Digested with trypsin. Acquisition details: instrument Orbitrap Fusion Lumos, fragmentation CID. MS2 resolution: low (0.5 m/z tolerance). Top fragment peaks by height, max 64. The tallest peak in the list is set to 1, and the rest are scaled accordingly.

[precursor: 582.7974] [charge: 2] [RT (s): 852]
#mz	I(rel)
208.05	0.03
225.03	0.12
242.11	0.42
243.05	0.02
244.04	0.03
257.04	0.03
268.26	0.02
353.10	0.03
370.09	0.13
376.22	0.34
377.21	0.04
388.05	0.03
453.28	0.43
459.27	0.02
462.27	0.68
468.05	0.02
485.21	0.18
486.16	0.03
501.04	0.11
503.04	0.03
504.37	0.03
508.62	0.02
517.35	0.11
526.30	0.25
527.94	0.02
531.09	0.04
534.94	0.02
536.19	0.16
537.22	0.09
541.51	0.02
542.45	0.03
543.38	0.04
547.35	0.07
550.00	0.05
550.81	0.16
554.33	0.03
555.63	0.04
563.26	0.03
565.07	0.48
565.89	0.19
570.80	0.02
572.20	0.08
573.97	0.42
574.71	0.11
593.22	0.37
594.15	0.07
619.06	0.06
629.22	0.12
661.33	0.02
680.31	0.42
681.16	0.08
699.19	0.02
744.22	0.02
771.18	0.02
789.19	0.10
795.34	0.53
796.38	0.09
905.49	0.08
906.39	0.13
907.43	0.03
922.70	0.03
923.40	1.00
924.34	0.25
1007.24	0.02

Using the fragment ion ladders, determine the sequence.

With a charge of 2+, the precursor at m/z 582.7974 amounts to 1163.580 Da as a neutral molecule.

Take water plus a proton (19.018) as the start and read the y series from the C-terminus:
y1 376.22: +357.20 = K(+229.16)
y2 536.19: +159.97 = C(+57.02)
y3 593.22: +57.03 = G
y4 680.31: +87.09 = S
y5 795.34: +115.03 = D
y6 923.40: +128.06 = Q
Gap from the last y ion to MH+: 241.19 = perhaps L/I + Q (order unknown)

b ions: N-terminus first, starting mass one proton (1.007):
b2 242.11: +241.10 = perhaps L/I + Q (order unknown)
b3 370.09: +127.98 = Q
b4 485.21: +115.12 = D
b5 572.20: +86.99 = S
b6 629.22: +57.02 = G
b7 789.19: +159.97 = C(+57.02)
Delta mass, final b ion to full peptide (MH+ minus water): 357.39 = K(+229.16)

Combined: [241.10]QDSGC(+57.02)K(+229.16). These steps give only the mass of each gap.

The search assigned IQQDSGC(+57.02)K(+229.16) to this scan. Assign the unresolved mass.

IQ weighs 241.143, for the gap of 241.10.
The peptide's calculated mass is 1163.581 Da.

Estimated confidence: almost certain, 99%
Ion assignments: 225.03 b2-NH3 | 242.11 b2 | 353.10 b3-NH3 | 370.09 b3 | 376.22 y1 | 377.21 y1 M+1 | 453.28 y6-H2O^2 | 462.27 y6^2 | 485.21 b4 | 486.16 b4 M+1 | 517.35 y7-H2O^2 | 526.30 y7^2 | 536.19 y2 | 554.33 b5-H2O | 572.20 b5 | 573.97 precursor-H2O^2 | 574.71 precursor-NH3^2 | 593.22 y3 | 594.15 y3 M+1 | 629.22 b6 | 680.31 y4 | 681.16 y4 M+1 | 771.18 b7-H2O | 789.19 b7 | 795.34 y5 | 796.38 y5 M+1 | 906.39 y6-NH3 | 907.43 y6-NH3 M+1 | 923.40 y6 | 924.34 y6 M+1